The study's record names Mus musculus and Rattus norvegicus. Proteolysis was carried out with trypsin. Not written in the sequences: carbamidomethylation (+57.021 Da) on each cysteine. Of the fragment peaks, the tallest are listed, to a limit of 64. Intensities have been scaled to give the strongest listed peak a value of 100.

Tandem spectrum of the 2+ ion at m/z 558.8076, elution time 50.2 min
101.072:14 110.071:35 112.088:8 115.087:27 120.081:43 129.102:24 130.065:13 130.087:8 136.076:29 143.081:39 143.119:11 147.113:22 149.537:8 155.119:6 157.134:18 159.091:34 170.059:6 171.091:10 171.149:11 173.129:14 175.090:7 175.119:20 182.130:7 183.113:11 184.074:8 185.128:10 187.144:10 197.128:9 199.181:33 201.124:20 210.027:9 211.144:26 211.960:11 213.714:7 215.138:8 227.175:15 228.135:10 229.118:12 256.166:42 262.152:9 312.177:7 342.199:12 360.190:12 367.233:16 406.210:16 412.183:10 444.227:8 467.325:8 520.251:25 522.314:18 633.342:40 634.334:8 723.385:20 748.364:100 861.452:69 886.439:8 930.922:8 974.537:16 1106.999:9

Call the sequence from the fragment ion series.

At charge 2+, a precursor m/z of 558.8076 gives a neutral mass of 1115.601 Da.

y series read C-terminus first; origin at water plus a proton (19.018):
y1 147.113: +128.095 = K
y3 406.210: +259.097 = perhaps C(+57.02) + V, or M + Q (order unknown)
y4 520.251: +114.041 = N
y5 633.342: +113.091 = L/I
y6 748.364: +115.022 = D
y7 861.452: +113.088 = L/I
y8 974.537: +113.085 = L/I
From the last y ion to the intact peptide (MH+): 142.07 = perhaps A + A

b series, reading in from the N-terminus, initial value a proton (1.007):
b2 143.081: +142.074 = perhaps A + A
b3 256.166: +113.085 = L/I

Sequence with mass gaps: [gap 142.074]LLDLN[gap 259.097]K. L = Leu or Ile.

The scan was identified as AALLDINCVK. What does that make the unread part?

142.074 = AA (calculated 142.074)
259.097 = C[Carbamidomethyl]V (calculated 259.099)
The whole peptide comes to 1115.601 Da, against 1115.601 measured.

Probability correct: 0.99
Identified fragments:
ion	m/z
y1	147.113
y3	406.210
y4	520.251
y5	633.342
y6	748.364
y7	861.452
y8	974.537
b2	143.081
b3	256.166
y1-H2O	129.102
y1-NH3	130.087
a2	115.087
int. LLD	342.199